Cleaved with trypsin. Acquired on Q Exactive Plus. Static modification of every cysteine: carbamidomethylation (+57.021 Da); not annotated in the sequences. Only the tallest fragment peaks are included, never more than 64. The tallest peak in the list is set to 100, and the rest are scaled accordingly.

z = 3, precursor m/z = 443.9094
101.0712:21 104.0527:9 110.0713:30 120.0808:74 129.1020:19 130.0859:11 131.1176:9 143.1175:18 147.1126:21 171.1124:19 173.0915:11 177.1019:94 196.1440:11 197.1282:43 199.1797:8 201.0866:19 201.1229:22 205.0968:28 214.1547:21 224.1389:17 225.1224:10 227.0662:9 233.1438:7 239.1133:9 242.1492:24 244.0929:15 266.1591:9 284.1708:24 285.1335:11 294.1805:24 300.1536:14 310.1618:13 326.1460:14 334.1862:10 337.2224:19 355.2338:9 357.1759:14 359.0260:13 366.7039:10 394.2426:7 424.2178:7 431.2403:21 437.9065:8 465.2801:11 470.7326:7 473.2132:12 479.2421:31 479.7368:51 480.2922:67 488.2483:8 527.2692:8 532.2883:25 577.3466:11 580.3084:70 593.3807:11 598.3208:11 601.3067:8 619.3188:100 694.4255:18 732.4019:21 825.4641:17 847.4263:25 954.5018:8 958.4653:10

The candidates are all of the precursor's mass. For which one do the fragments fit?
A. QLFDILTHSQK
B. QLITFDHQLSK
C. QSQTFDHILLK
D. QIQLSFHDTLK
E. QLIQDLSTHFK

E
How many b and y ions does each candidate match? 2 for A, 4 for B, 1 for C, 4 for D and 14 for E.

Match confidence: firm, 99%
Peak labels: 101.0712 -> a1 | 110.0713 -> imm(H) | 120.0808 -> imm(F) | 129.1020 -> y1-H2O | 130.0859 -> y1-NH3 | 147.1126 -> y1 | 201.1229 -> int(LS) | 214.1547 -> a2 | 224.1389 -> b2-H2O | 225.1224 -> b2-NH3 | 239.1133 -> int(TH) | 242.1492 -> b2 | 244.0929 -> int(QD) | 285.1335 -> int(HF) | 294.1805 -> y2 | 310.1618 -> y5++ | 326.1460 -> int(STH) | 337.2224 -> b3-H2O | 355.2338 -> b3 | 357.1759 -> int(IQD) | 366.7039 -> y6++ | 424.2178 -> y7++ | 431.2403 -> y3 | 437.9065 -> prec-H2O+++ | 465.2801 -> b4-H2O | 473.2132 -> int(STHF) | 479.2421 -> y8-H2O++ | 479.7368 -> y8-NH3++ | 488.2483 -> y8++ | 532.2883 -> y4 | 580.3084 -> b5-H2O | 598.3208 -> b5 | 601.3067 -> y5-H2O | 619.3188 -> y5 | 732.4019 -> y6 | 847.4263 -> y7 | 958.4653 -> y8-NH3